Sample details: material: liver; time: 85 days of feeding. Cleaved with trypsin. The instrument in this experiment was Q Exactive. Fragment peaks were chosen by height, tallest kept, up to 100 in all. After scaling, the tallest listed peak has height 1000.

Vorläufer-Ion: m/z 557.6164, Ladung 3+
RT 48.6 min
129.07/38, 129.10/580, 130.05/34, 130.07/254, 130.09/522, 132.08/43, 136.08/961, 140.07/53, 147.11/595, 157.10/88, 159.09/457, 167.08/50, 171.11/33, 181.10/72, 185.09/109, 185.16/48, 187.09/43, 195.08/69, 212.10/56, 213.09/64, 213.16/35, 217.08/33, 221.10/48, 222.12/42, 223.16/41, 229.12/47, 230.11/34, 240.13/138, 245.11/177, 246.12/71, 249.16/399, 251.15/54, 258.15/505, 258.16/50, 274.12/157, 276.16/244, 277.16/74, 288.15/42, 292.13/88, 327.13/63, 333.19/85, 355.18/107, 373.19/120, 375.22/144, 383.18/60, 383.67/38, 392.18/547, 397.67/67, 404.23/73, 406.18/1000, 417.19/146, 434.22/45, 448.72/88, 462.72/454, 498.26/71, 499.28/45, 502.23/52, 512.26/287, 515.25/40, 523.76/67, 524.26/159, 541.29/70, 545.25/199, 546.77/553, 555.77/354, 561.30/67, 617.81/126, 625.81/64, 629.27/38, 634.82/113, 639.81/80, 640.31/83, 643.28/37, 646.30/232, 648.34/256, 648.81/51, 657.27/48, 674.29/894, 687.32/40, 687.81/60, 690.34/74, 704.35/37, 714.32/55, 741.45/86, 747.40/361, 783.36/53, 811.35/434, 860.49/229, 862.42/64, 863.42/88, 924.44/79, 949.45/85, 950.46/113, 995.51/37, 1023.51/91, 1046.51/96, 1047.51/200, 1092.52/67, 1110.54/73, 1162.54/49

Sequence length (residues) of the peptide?
A total of 13 residues.

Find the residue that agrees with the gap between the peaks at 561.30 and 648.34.
The gap equals 87.04 and corresponds to serine (S), which has a residue mass of 87.03.

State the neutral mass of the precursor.
Result 1669.827 Da; calc: (m/z − 1.00728) × 3.

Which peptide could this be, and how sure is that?
RMEQEHLVSWVEK [99%]

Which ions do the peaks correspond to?
147.11 -> y1, 276.16 -> y2, 375.22 -> y3, 561.30 -> y4, 648.34 -> y5, 747.40 -> y6, 860.49 -> y7, 499.28 -> y8²⁺, 288.15 -> b2, 417.19 -> b3, 545.25 -> b4, 674.29 -> b5, 811.35 -> b6, 406.18 -> b6²⁺, 924.44 -> b7, 462.72 -> b7²⁺, 1023.51 -> b8, 512.26 -> b8²⁺, 1110.54 -> b9, 555.77 -> b9²⁺, 648.81 -> b10²⁺, 129.10 -> y1-H2O, 130.09 -> y1-NH3, 258.15 -> y2-H2O, 657.27 -> b5-NH3, 397.67 -> b6-NH3²⁺, 1092.52 -> b9-H2O, 546.77 -> b9-H2O²⁺, 639.81 -> b10-H2O²⁺, 646.30 -> a5, 783.36 -> a6, 995.51 -> a8, 185.16 -> int LV-CO, 213.16 -> int LV, 223.16 -> int HL-CO, 229.12 -> int VE, 246.12 -> int SW-CO, 251.15 -> int HL, 274.12 -> int SW, 355.18 -> int VSW-H2O, 373.19 -> int VSW, 502.23 -> int SWVE, 159.09 -> Imm-W, 640.31 -> b10-H2O²⁺ iso1

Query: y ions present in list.
y1, y2, y3, y4, y5, y6, y7 and y8.

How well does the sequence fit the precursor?
Theory gives m/z 557.6155; the error is then +1.6 ppm.

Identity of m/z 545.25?
The peak at m/z 545.25 is assigned to b4, which represents the first 4 residues (RMEQ), charge 1+.